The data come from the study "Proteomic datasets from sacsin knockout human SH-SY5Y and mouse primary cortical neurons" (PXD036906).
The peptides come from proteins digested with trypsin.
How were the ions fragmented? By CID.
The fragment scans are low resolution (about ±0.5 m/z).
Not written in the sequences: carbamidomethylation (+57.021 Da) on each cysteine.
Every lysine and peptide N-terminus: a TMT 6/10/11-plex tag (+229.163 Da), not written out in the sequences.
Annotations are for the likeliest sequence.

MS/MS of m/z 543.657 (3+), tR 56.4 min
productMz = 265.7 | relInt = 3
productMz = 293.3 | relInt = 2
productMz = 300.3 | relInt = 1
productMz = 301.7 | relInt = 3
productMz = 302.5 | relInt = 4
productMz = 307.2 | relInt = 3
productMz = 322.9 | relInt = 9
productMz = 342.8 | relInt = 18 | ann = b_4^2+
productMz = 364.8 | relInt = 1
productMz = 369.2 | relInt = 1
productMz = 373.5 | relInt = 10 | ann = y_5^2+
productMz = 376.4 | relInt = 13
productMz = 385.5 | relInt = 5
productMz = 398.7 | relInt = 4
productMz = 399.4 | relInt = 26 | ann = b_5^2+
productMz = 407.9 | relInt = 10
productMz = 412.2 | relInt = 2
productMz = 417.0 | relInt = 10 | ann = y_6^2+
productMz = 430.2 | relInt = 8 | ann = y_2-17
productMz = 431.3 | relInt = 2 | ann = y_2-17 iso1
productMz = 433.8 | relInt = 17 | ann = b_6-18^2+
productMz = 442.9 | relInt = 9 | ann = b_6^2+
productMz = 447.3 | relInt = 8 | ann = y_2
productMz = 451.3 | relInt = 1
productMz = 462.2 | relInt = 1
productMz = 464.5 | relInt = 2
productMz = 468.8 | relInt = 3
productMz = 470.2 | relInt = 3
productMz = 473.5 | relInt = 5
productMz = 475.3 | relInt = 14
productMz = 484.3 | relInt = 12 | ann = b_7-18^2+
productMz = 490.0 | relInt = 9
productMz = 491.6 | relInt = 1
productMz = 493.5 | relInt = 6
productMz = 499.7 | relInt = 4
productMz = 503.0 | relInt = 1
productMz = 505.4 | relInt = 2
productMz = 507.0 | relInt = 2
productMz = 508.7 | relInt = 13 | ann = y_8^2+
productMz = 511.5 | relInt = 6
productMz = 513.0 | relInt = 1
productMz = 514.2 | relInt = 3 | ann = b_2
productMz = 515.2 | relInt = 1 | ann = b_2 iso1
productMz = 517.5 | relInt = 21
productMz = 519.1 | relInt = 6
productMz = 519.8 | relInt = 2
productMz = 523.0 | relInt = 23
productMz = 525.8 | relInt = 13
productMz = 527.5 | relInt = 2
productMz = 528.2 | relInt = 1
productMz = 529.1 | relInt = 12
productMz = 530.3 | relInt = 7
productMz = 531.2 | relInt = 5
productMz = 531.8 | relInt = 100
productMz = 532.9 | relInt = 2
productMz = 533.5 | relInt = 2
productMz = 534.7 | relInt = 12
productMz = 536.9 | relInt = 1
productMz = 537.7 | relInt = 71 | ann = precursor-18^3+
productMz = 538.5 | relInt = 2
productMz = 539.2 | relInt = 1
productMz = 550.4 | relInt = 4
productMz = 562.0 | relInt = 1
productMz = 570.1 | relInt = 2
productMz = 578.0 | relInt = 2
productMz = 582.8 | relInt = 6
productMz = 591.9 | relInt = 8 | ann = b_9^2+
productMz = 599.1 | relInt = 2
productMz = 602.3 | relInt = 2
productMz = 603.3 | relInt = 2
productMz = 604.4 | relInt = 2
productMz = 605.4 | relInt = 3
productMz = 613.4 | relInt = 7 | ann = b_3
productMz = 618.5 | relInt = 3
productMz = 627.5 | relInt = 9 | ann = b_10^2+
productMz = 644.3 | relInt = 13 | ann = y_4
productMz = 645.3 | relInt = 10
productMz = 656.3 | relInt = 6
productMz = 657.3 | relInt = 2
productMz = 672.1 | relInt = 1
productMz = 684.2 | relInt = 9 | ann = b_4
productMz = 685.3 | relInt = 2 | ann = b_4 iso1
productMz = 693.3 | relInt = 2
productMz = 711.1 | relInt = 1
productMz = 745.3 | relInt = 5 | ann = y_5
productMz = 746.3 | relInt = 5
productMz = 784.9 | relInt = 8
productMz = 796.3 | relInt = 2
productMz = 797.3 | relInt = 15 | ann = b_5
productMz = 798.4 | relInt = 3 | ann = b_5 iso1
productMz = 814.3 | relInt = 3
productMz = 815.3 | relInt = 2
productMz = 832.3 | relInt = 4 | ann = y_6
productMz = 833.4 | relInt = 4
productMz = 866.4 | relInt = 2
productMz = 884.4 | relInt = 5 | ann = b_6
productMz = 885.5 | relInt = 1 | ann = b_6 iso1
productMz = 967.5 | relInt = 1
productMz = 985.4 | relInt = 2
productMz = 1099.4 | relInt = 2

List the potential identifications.
HFVALSTNT[-18.0106]AK
ID confidence: highly likely, 90%

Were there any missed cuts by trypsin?
There are none.

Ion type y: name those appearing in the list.
y2, y4, y5, y6 and y8.